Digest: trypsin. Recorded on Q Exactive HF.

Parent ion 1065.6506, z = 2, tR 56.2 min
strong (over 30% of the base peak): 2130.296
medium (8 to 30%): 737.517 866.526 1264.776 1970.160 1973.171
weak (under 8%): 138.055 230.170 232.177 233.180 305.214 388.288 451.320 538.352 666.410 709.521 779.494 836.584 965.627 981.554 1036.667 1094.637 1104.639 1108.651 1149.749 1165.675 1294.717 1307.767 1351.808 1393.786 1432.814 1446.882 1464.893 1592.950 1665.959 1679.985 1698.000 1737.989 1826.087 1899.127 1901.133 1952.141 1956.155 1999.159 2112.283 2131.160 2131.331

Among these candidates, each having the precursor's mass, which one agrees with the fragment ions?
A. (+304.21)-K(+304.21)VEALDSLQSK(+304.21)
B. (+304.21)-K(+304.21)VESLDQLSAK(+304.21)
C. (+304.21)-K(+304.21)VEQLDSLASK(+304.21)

A, i.e. (+304.21)-K(+304.21)VEALDSLQSK(+304.21). b and y ions matched in the spectrum: 20 for A, 8 for B and 10 for C.

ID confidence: 0.99
Assignments: 305.214 intact tag | 451.320 y(1) | 538.352 y(2) | 666.410 y(3) | 709.521 a(1) | 737.517 b(1) | 779.494 y(4) | 836.584 b(2) | 866.526 y(5) | 965.627 b(3) | 981.554 y(6) | 1036.667 b(4) | 1094.637 y(7) | 1149.749 b(5) | 1165.675 y(8) | 1264.776 b(6) | 1294.717 y(9) | 1351.808 b(7) | 1393.786 y(10) | 1446.882 b(8)-H2O | 1464.893 b(8) | 1592.950 b(9) | 1679.985 b(10) | 2130.296 prec